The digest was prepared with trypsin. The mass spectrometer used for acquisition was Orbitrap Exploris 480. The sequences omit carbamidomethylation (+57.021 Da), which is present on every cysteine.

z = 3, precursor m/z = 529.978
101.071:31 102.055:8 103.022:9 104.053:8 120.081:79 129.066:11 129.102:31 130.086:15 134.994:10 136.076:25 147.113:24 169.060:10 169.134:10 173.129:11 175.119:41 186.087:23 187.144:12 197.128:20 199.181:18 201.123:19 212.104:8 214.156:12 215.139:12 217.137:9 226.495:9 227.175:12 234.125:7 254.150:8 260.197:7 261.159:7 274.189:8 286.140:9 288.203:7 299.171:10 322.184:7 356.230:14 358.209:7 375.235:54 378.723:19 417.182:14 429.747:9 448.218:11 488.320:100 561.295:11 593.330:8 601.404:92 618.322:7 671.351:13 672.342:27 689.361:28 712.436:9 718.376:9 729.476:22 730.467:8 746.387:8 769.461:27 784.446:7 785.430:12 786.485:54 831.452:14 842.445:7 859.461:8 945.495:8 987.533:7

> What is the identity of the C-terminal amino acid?
Arginine (R)

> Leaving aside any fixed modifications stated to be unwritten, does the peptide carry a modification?
No modification to report.

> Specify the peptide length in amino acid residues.
14 residues long.

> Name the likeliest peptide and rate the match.
QIKGDFLGQLITVR, 99%

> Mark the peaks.
- y4, 488.320
- y5, 601.404
- immonium F, 120.081
- y3, 375.235
- y7, 786.485
- y1, 175.119
- a1, 101.071
- b6, 689.361
- y7-17, 769.461
- b6-17, 672.342
- int. GQ, 186.087
- y6, 729.476
- int. IT-18, 197.128
- int. TV, 201.123
- int. LI-28, 199.181
- y6-18(2+), 356.230
- b6-18, 671.351
- int. IT, 215.139
- int. LI, 227.175
- a2, 214.156
- int. IT-28, 187.144
- b7-17, 785.430
- int. TV-28, 173.129
- int. KGDF, 448.218
- int. LGQ, 299.171
- y6-17, 712.436
- y2, 274.189
- b8, 859.461
- y3-17, 358.209
- b7-18, 784.446
- b8-17, 842.445
- b9, 987.533
- int. FL, 261.159